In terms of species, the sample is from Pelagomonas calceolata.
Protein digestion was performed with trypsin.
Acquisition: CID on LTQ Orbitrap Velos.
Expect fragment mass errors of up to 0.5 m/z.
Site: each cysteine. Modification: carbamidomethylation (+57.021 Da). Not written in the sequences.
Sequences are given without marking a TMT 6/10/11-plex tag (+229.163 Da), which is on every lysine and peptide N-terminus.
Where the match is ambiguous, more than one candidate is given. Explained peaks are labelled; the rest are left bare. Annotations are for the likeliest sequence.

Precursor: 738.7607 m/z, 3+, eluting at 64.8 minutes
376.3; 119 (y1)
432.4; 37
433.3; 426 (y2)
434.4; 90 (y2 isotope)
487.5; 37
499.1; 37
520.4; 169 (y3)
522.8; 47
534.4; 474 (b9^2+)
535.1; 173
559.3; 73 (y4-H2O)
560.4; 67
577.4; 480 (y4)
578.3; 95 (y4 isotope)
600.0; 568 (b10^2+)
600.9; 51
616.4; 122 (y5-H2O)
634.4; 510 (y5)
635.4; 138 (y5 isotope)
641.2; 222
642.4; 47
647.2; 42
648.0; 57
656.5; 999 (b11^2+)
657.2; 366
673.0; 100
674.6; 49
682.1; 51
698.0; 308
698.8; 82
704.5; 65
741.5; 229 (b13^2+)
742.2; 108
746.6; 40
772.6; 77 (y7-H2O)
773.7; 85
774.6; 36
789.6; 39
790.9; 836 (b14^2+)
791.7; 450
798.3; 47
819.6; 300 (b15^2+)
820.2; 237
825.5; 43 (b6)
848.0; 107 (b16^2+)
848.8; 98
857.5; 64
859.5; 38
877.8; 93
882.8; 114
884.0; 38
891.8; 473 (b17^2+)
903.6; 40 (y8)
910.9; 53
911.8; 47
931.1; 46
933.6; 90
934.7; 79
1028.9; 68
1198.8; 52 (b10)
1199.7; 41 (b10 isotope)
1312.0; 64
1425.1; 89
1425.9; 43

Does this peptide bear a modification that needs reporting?
No reportable modification.

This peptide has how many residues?
Number of residues: 19.

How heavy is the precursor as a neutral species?
Applying (m/z − 1.00728) × 3 yields 2213.260 Da.

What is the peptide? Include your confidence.
IISNPAGNAMLIGVGGSGK [0.99]

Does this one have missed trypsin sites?
None were missed.

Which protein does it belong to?
EF-hand domain-containing protein (PECAL_1P13140, A0A8J2SFN3), residues 2785 to 2803 (other genes whose proteins hold it: 1).

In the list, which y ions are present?
y1, y2, y3, y4, y5 and y8.